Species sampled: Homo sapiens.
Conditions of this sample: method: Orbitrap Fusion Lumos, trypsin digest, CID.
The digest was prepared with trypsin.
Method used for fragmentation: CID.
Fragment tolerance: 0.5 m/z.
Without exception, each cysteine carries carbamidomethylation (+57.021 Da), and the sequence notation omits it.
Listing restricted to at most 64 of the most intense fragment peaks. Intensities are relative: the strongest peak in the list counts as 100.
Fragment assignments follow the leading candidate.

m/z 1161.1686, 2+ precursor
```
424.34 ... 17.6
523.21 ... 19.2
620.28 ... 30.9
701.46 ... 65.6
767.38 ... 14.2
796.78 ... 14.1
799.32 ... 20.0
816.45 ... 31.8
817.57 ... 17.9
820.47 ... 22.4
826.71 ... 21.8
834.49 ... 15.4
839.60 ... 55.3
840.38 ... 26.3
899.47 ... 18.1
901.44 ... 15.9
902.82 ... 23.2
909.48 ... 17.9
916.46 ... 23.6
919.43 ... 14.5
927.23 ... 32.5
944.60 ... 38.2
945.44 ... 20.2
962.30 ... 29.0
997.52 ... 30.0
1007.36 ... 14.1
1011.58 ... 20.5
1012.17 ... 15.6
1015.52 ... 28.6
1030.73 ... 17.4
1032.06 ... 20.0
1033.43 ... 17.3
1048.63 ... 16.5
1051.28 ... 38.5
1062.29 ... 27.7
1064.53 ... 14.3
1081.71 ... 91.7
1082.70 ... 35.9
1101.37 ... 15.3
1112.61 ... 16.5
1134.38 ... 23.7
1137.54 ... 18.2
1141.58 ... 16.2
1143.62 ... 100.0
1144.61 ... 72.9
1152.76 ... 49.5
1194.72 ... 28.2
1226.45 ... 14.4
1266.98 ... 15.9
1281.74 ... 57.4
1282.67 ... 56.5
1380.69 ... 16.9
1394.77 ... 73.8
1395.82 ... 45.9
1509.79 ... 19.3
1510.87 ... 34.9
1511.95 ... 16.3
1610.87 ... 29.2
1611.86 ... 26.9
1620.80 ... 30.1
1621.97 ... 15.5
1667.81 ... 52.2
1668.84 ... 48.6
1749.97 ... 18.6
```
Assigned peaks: y6 (701.46) | y7 +D (816.45) | y8 +K (944.60) | y9 +H (1081.71) | y10 +I (1194.72) | y11 +S (1281.74) | y12 +I (1394.77) | y13 +N[Deamidated] (1509.79) | y14 +T (1610.87) | y15 +G (1667.81) | y15(2+) (834.49) | y18(2+) +AAL (962.30) | y19(2+) +V (1011.58) | y20(2+) +T (1062.29) | b16 (1620.80) | b17 +E (1749.97) | y9-NH3 (1064.53) | b10-H2O (909.48) | a10 (899.47) | y7 iso1 (817.57) | y8 iso1 (945.44) | y9 iso1 (1082.70) | y11 iso1 (1282.67) | y12 iso1 (1395.82) | y14 iso1 (1611.86) | b16 iso1 (1621.97) | y15 iso1 (1668.84)
Likeliest peptide: VVTVAALGTN[Deamidated]ISIHKDEIGKVR - 98%
Modifications: deamidation on N10
Theoretical neutral mass: 2320.3114 Da
Mass error: +4.8 ppm
Intensity explained: 50%
Backbone bonds with an ion: 14 of 21
Organism: Homo sapiens
Measured neutral mass: 2320.323 Da
Order taken from the database: A5-L7, I18-R22